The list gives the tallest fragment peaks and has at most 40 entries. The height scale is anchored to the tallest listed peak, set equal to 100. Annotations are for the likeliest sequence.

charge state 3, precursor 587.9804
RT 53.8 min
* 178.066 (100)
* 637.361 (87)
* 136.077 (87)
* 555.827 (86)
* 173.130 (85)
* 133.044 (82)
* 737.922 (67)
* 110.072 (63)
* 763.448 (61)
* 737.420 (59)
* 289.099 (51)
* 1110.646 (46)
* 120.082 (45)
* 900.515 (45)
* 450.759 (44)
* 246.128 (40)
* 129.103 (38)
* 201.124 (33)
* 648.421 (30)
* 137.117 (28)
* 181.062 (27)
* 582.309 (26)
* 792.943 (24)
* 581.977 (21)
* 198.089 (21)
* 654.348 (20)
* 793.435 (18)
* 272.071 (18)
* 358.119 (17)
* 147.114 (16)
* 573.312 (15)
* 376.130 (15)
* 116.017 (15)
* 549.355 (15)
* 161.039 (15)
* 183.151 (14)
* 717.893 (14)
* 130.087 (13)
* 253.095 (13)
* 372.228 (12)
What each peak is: 147.114 = y1 +K; 549.355 = y4 +FVR; 648.421 = y5 +V; 763.448 = y6 +D; 900.515 = y7 +H; 450.759 = y7²⁺; 1110.646 = y9 +PL; 555.827 = y9²⁺; 637.361 = y10²⁺ +Y; 737.420 = y12²⁺ +SI; 289.099 = b2 +C[+57.0215]Q; 376.130 = b3 +S; 129.103 = y1-H2O; 130.087 = y1-NH3; 792.943 = y13-NH3²⁺; 272.071 = b2-NH3; 358.119 = b3-H2O; 133.044 = a1; 581.977 = prec-H2O³⁺; 582.309 = prec-NH3³⁺; 173.130 = int SI-CO; 201.124 = int SI; 253.095 = int HD; 110.072 = imm(H); 120.082 = imm(F); 136.077 = imm(Y); 737.922 = y12²⁺+i
Peptide: C[+57.0215]QSIYPLHDVFVRK - 99%
Formula: C80H124N22O21S
Share of listed intensity explained: 78%
Source protein: Small ribosomal subunit protein eS1 (RPS3A, P61247)
Position in protein: 201-214
Species: Homo sapiens
Observed mass: 1760.919 Da
Residues whose order the peaks leave open: C1-Q2, P6-L7, F11-R13

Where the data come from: The material is from Homo sapiens. Sample details: extract: whole proteome; method: triplex SILAC (light/medium/heavy), basic reversed-phase fractionation, Q Exactive; silac mix: light DMSO, medium lenalidomide 1 uM, heavy lenalidomide 10 uM; fraction: 20. Which fragmentation method? HCD.